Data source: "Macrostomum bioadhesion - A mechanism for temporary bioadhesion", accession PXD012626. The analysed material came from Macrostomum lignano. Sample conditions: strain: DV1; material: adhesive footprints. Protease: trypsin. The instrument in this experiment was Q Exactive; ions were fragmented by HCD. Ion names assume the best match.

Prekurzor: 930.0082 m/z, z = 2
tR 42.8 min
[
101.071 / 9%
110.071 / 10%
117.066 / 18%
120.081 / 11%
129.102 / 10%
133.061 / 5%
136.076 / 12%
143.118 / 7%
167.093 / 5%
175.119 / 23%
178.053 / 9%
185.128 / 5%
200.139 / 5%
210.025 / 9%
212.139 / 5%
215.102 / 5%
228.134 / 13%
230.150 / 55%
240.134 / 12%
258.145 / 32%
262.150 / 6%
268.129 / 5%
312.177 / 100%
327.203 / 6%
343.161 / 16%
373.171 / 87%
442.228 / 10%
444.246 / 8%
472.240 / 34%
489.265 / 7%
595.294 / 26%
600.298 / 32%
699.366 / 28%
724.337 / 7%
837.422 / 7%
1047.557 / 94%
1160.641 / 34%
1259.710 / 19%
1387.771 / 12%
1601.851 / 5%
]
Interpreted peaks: y(1) +R 175.119; y(2) +H 312.177; y(5) +PAD 595.294; y(6) +E 724.337; y(7) +L 837.422; y(9) +PL 1047.557; y(10) +L 1160.641; y(11) +V 1259.710; y(12) +Q 1387.771; y(14) +DV 1601.851; b(2) +[Carbamidomethyl]-SI 258.145; b(3) +D 373.171; b(4) +V 472.240; b(5) +Q 600.298; b(6) +V 699.366; b(2)-18 240.134; a(1) 117.066; a(2) 230.150; a(4) 444.246; int(VQ-28) 200.139; int(DV) 215.102; int(VQ) 228.134; int(VQV) 327.203; int(DVQ) 343.161; int(DVQV) 442.228; Q immonium 101.071; H immonium 110.071
Candidate: [Carbamidomethyl]-SIDVQVLPLLEPADHR
Assignment confidence: 75%